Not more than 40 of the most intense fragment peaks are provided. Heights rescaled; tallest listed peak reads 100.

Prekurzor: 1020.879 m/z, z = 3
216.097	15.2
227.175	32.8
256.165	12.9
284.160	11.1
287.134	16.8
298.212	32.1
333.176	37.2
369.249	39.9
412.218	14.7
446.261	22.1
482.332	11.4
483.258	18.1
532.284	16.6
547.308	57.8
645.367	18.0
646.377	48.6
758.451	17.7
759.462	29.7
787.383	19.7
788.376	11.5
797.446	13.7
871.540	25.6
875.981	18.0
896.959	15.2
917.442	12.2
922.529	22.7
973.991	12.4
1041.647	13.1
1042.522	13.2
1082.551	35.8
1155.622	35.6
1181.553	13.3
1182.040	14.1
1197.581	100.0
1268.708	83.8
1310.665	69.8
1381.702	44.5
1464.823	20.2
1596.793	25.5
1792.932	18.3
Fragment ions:
m/z 216.097: internal SQ
m/z 227.175: b2
m/z 256.165: internal LAA
m/z 284.160: internal PVS
m/z 287.134: internal SQA
m/z 298.212: b3
m/z 333.176: y3
m/z 369.249: b4
m/z 412.218: internal PVSQ
m/z 446.261: y4
m/z 482.332: b5
m/z 483.258: internal PVSQA
m/z 547.308: y5
m/z 646.377: y6
m/z 759.462: y7
m/z 797.446: b8
m/z 875.981: b17(2+)
m/z 896.959: y16(2+)
m/z 922.529: y8
m/z 1082.551: y9
m/z 1155.622: b11
m/z 1197.581: y10
m/z 1268.708: b12
m/z 1310.665: y11
m/z 1381.702: y12
m/z 1464.823: b14
m/z 1596.793: y14
Potential peptides:
1. LLAAIDAEKTELPVSQAIDC(cam)YIVTLGEK (0.99)
PTMs: carbamidomethylation on C20
Theoretical neutral mass: 3059.6101 Da
Explained intensity: 81%
Backbone bonds with an ion: 18 of 27
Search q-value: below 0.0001
Protein match: Histidine--tRNA ligase (hisS, A0ABM5LZI4)
Residues: 313-340
Measured neutral mass: 3059.615 Da
Residues the ladder does not order: D6-E8, K9-E11, P13-V14, S15-Q16, G26-K28

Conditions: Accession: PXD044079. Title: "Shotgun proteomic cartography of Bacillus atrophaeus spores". The sample originates from Bacillus atrophaeus ATCC 9372. Recorded for this sample: strain: ATCC 9372; material: spores; extract: SDS-PAGE single band, trypsin digest. The protein sample was treated with trypsin for digestion. The data come from Q Exactive HF.